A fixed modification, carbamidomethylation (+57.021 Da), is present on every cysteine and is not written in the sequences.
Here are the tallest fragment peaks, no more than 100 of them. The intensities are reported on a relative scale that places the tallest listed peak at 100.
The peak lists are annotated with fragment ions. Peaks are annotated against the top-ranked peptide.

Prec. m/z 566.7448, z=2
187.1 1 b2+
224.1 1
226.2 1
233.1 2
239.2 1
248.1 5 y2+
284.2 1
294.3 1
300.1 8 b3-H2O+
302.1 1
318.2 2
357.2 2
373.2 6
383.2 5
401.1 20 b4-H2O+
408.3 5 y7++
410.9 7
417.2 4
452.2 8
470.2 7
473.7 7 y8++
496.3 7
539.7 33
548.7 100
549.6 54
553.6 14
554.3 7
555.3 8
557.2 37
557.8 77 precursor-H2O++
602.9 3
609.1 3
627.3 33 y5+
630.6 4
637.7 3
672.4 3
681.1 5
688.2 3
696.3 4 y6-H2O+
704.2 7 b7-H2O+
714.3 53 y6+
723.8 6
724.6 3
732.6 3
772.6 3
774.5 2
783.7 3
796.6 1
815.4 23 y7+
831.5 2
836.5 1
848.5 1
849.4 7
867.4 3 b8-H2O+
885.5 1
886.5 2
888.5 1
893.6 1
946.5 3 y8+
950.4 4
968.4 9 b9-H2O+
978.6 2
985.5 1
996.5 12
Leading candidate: EGMTSDTYTK
How sure: firm
Runners-up: none close
Modified residues: none; Molecular formula: C46H73N11O20S; Theoretical neutral mass: 1131.4754 Da; Mass error: -0.3 ppm; Bond coverage: 5 of 9; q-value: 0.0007; Protein: Uncharacterized protein (NWMN_1341, A0A0H3KCR3); Location: 24-33; Protein's organism: Staphylococcus aureus; Observed mass: 1131.475 Da; Order not fixed by the main ion series: E1-G2, D6-Y8, T9-K10

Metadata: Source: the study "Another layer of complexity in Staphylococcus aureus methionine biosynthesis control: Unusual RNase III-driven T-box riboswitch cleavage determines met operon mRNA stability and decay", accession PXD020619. The biological material was derived from Staphylococcus aureus subsp. aureus str. Newman. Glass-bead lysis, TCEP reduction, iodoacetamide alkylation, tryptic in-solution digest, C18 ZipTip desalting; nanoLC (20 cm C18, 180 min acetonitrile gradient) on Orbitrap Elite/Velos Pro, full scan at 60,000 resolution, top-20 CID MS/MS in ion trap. Recorded for this sample: strain: Newman; material: cells; medium: chemically defined medium without methionine; treatment: methionine addition after methionine deprivation; dose: 10 mM methionine. Digestion enzyme: trypsin. Fragments were measured at unit resolution, so match them within 0.5 m/z.